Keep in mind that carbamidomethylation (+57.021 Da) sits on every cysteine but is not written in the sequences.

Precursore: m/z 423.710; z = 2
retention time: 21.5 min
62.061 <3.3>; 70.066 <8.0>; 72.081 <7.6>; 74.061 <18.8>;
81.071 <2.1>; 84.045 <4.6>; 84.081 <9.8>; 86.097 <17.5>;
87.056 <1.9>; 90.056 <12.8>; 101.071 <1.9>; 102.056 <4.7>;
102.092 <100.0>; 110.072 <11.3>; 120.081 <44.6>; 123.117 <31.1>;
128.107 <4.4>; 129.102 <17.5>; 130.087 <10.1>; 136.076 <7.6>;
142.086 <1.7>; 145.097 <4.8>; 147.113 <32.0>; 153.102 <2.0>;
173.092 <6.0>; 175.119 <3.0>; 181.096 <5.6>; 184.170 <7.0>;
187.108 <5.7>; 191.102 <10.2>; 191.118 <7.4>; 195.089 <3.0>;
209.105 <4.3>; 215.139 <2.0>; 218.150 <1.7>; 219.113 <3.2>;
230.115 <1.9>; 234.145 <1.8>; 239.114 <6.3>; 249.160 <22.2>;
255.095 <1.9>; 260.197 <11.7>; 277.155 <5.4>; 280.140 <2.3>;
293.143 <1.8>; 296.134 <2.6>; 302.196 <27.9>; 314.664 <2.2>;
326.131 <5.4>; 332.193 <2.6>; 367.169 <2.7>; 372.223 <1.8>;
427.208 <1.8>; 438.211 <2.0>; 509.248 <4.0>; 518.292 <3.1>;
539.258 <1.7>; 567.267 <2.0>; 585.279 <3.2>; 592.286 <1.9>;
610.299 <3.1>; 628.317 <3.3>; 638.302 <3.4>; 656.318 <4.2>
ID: FAAHTGATA (prob. 65%)
Precursor neutral mass: 845.405 Da
Ion assignments: 74.061 [immonium T], 90.056 [y1], 110.072 [immonium H], 120.081 [immonium F], 173.092 [y2-H2O], 191.102 [y2], 191.118 [a2], 219.113 [b2], 230.115 [internal TGA], 280.140 [internal AAH], 293.143 [b6 2+], 296.134 [internal HTG], 427.208 [b4], 539.258 [y6-H2O], 567.267 [b6-H2O], 585.279 [b6], 610.299 [y7-H2O], 628.317 [y7], 638.302 [b7-H2O], 656.318 [b7]

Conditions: The study's record names Caenorhabditis elegans and Homo sapiens. Proteins were subjected to digestion with trypsin. The instrument in this experiment was Q Exactive HF; ions were fragmented by HCD.